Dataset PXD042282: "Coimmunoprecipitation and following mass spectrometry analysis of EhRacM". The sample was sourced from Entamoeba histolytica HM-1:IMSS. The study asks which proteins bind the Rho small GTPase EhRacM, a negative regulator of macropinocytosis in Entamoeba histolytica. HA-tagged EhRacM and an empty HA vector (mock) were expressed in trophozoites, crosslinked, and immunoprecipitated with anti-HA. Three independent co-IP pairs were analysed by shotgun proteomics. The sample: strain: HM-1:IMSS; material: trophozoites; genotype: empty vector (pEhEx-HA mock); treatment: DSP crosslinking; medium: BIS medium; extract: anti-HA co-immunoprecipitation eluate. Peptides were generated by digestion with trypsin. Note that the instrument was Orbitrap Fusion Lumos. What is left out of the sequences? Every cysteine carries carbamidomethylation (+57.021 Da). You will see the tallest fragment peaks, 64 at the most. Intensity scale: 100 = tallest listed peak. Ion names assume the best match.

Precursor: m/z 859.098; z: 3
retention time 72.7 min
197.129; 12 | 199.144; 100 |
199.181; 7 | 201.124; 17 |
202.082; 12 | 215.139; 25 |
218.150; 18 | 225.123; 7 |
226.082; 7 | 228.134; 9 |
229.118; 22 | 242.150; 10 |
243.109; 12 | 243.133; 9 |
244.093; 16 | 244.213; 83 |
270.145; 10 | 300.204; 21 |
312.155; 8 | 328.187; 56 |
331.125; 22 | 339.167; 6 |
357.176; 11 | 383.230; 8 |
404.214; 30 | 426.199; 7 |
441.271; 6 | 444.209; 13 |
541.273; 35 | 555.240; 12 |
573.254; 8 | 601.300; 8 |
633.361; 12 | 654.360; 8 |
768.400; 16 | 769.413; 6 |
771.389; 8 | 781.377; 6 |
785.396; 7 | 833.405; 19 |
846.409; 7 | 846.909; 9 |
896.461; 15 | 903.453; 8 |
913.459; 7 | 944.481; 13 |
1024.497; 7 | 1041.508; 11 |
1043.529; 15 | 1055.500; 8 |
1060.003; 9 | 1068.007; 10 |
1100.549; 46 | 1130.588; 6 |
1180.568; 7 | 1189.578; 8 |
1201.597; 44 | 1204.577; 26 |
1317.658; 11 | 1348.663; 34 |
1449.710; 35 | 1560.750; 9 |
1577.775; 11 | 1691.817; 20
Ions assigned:
b2	199.144
y2-NH3	201.124
int SN	202.082
int EL-CO	215.139
y2	218.150
int EL-H2O	225.123
int NE-H2O	226.082
int LN	228.134
int VE	229.118
int NQ	243.109
int EL	243.133
int NE	244.093
b3	328.187
int SNE	331.125
int NEL-H2O	339.167
int NEL	357.176
y4	404.214
b4	441.271
int ELSN	444.209
y5	541.273
y11++	601.300
y6	654.360
y7	768.400
b7	771.389
y15++	846.409
y15++ 13C	846.909
y8	896.461
y18++	1024.497
y9	1043.529
y19++	1068.007
y10	1100.549
y21-NH3++	1180.568
y11	1201.597
y12	1348.663
y13	1449.710
y14-NH3	1560.750
y14	1577.775
y15	1691.817
Proposed peptides:
1. VVELSNELNQTFTGFQNLHGEAK: 99%
Modified residues: none
Matched intensity: 68%
Bond coverage: 18 of 22
From protein: Uncharacterized protein (EHI_070700, C4M5S1)
Species: Entamoeba histolytica
Observed mass: 2574.272 Da